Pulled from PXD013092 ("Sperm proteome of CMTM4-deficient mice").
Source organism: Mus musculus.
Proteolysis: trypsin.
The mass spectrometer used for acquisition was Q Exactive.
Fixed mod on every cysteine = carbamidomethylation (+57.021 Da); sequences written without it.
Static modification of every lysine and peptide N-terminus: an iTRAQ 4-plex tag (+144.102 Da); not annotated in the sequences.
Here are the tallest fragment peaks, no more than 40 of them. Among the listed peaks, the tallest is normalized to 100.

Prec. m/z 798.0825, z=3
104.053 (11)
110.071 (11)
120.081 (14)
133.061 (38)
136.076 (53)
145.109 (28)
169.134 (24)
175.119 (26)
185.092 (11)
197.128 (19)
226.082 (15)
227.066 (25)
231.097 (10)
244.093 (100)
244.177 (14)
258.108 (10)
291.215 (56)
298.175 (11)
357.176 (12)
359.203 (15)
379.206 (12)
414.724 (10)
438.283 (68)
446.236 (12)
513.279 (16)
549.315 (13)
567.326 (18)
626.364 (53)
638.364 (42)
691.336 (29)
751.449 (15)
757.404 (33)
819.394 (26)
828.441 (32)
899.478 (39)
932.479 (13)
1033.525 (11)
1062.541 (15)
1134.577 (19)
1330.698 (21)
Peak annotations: 136.076: imm Y | 626.364: b5+ | 899.478: b8+ | 757.404: b6+ | 828.441: b7+ | 691.336: y7+ | 145.109: whole tag | 819.394: y8+ | 175.119: y1+ | 169.134: int(PV-CO) | 1330.698: y13+ | 197.128: int(PV) | 1134.577: y11+ | 513.279: b4+ | 1062.541: b9+ | 359.203: y3+ | 244.177: b1+ | 932.479: y9+ | 446.236: y4+ | 1033.525: y10+ | 104.053: imm M | 298.175: int(PVT) | 185.092: int(SP)
Peptide: VPDGIMAAYPVTTLQSSASPSR
Certainty: 0.99
Lower-ranked matches: none found
Calculated monoisotopic mass: 2391.2226 Da
Error: +1.3 ppm
Cleavages seen: 15 of 21
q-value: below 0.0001
Source protein: Hormone-sensitive lipase (Lipe, P54310)
Residues: 443-464
Taxon: Mus musculus
Neutral mass: 2391.226 Da